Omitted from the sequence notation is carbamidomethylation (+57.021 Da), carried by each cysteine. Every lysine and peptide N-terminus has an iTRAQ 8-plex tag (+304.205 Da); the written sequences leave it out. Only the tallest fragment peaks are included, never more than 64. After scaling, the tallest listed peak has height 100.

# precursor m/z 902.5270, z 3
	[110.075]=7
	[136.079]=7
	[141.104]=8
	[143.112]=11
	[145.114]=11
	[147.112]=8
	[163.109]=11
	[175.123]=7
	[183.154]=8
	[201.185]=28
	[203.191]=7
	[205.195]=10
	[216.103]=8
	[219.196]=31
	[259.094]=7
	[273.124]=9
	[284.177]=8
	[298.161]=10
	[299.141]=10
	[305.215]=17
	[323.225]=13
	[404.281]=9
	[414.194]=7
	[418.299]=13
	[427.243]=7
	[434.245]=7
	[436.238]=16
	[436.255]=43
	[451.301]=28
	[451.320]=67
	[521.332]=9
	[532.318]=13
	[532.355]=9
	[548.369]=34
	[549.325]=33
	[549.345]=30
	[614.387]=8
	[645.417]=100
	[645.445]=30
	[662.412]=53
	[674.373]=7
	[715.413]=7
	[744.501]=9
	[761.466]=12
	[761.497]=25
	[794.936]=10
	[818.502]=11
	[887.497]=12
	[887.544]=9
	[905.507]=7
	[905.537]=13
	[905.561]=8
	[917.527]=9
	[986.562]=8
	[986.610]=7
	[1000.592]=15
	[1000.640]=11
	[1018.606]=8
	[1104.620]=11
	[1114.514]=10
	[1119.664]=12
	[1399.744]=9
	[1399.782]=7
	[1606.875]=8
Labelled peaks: y3 (645.417), y1 (451.320), b3 (662.412), b1 (436.255), y2 (548.369), b2 (549.345), b4 (761.497), tag ion (305.215), b6 (905.537), b8 (1119.664), b5 (818.502), y4 (744.501), a2 (521.332), b6-H2O (887.544), b13 (1606.875), y7 (986.610)
Match: MIIVGSITGNTNTLAGNVPPK
P(correct): 99%
Explained intensity: 45%
Precursor neutral mass: 2704.559 Da

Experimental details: Sampled organism(s): Arachis hypogaea. Recorded for this sample: run type: fraction series; material: shell; extract: high-pH reversed-phase peptide fraction; itraq channels: mixed treatment conditions. The proteins had been digested by trypsin. The measurements were made on TripleTOF 5600.